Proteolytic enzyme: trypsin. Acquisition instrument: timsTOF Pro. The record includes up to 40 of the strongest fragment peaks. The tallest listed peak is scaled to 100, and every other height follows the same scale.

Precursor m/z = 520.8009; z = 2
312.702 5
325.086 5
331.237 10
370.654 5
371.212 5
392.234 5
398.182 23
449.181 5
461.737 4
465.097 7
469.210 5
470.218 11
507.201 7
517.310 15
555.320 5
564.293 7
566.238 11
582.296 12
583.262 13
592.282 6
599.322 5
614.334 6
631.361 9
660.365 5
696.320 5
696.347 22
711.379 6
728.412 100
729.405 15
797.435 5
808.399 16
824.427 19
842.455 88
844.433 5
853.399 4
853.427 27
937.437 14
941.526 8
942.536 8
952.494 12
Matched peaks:
  331.24 y3 +AIK
  517.31 y4 +W
  631.36 y5 +N
  728.41 y6 +P
  842.46 y7 +N
  941.53 y8 +V
  614.33 y5-NH3
  711.38 y6-NH3
  392.23 b4-H2O
  371.21 internal-WAI
  398.18 internal-PNW
  942.54 y8 isotope
Leading candidate: VVNPNWAIK (confidence 99%)
Mods: none; Molecular formula: C49H77N13O12; Monoisotopic mass: 1039.5815 Da; Precursor mass error: +5.6 ppm; Share of listed intensity explained: 52%; Backbone bonds with an ion: 6 of 8; Measured neutral mass: 1039.587 Da; Order taken from the database: A7-K9